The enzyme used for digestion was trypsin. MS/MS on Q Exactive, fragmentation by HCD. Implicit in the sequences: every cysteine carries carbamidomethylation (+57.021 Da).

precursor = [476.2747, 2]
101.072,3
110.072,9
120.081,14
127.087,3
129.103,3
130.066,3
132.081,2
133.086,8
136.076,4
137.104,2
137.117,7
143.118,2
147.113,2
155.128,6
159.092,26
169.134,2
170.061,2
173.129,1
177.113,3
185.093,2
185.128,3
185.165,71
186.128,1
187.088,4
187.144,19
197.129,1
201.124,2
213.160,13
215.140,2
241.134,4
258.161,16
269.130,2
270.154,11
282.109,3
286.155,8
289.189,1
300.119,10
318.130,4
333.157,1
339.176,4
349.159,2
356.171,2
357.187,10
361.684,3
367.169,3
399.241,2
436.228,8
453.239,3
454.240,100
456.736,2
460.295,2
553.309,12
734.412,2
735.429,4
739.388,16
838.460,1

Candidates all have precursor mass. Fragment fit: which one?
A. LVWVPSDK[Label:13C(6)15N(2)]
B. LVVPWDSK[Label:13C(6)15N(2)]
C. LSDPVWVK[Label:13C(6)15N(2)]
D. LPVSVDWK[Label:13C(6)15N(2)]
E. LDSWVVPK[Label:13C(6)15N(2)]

Final answer: A, LVWVPSDK[Label:13C(6)15N(2)].

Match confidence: 99%
Interpreted peaks:
mz,ion
454.240,y4
185.165,a2
159.092,immonium W
739.388,y6
258.161,internal VW-28
213.160,b2
553.309,y5
270.154,y2
357.187,y3
300.119,internal PSD
436.228,y4-18
286.155,internal VW
137.117,y1-18
155.128,y1
339.176,y3-18
361.684,y6-17^2
282.109,internal PSD-18
185.093,internal PS
399.241,b3
169.134,internal VP-28
197.129,internal VP
838.460,y7